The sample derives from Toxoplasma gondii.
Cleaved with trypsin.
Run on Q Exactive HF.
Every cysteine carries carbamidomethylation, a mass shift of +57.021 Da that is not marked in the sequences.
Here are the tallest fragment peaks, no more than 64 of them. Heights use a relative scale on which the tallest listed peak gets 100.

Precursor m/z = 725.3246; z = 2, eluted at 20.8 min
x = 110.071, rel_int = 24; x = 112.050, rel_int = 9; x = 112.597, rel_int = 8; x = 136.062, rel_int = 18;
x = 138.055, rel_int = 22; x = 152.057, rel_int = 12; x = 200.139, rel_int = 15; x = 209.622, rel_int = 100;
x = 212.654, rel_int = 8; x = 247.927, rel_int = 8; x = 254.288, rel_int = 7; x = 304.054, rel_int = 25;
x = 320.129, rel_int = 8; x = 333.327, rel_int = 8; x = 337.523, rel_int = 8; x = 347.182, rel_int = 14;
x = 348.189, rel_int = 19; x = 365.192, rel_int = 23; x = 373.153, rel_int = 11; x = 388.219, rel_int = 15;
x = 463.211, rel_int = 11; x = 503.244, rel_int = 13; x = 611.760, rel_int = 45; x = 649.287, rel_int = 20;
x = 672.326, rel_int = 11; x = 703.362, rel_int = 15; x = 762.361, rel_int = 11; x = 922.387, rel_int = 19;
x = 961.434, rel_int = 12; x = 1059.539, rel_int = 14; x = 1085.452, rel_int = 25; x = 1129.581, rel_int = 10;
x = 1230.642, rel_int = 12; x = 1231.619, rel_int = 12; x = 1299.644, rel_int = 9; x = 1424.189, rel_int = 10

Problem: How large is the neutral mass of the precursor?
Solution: First m/z − 1.00728, then × 2: 1448.635 Da.

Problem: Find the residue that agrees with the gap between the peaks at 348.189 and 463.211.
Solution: The spacing comes out at 115.022. That corresponds to aspartate (D), residue mass 115.027.

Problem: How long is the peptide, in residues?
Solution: 13 amino acid residues.

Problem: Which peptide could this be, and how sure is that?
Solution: NIHYCIADDGSGK (confidence 99%)

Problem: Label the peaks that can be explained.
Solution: 348.19 (y4), 463.21 (y5), 649.29 (y7), 762.36 (y8), 922.39 (y9), 1085.45 (y10), 611.76 (y11++), 365.19 (b3), 347.18 (b3-H2O), 200.14 (a2), 110.07 (immonium H)

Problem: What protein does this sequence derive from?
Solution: Hexokinase (HXK, Q969A8), residues 447 to 459.